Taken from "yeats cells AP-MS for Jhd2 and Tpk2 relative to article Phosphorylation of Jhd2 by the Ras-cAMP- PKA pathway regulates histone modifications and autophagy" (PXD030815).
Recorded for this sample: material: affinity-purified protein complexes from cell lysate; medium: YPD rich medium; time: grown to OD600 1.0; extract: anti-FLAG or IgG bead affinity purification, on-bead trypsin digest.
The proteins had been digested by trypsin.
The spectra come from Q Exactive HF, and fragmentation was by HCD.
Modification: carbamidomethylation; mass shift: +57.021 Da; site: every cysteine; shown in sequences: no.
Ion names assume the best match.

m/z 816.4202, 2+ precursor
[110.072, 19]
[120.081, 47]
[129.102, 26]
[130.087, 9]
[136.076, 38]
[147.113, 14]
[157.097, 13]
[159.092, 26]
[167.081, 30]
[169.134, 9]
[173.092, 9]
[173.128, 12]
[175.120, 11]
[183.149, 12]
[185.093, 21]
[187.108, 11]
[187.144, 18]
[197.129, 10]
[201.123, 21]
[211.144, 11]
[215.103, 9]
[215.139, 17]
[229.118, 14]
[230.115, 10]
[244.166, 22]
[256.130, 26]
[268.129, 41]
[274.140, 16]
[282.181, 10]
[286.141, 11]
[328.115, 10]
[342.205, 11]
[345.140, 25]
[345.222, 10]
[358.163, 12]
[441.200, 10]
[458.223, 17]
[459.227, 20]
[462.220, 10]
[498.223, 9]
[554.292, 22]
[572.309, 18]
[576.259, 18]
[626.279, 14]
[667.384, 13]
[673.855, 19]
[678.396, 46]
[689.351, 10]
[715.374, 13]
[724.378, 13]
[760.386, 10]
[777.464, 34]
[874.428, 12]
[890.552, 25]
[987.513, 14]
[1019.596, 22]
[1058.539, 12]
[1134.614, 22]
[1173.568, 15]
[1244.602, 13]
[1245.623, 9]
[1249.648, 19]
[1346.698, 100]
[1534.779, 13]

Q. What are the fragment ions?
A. {"y1": 175.12, "y3": 345.22, "y6": 678.40, "y7": 777.46, "y8": 890.55, "y9": 1019.60, "y10": 1134.61, "y11": 1249.65, "y12": 1346.70, "y12^2+": 673.86, "y13^2+": 724.38, "y14": 1534.78, "b2": 185.09, "b3": 286.14, "b5": 498.22, "y13-18^2+": 715.37, "b2-18": 167.08, "b3-18": 268.13, "a2": 157.10, "int VS": 187.11, "int PDD": 328.12, "int ELV": 342.21, "int DEL": 358.16, "immonium F": 120.08}

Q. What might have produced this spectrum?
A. PSTPDDELVSFVGLR
Certainty: secure

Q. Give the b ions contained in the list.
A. b2, b3 and b5.

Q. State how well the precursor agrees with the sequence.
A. The computed m/z is 816.4174; the error is therefore +3.4 ppm.

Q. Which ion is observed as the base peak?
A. The signal at m/z 1346.698 is annotated y12: the last 12 residues (PDDELVSFVGLR), charge 1+.

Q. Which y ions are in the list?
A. y1, y3, y6, y7, y8, y9, y10, y11, y12, y13 and y14.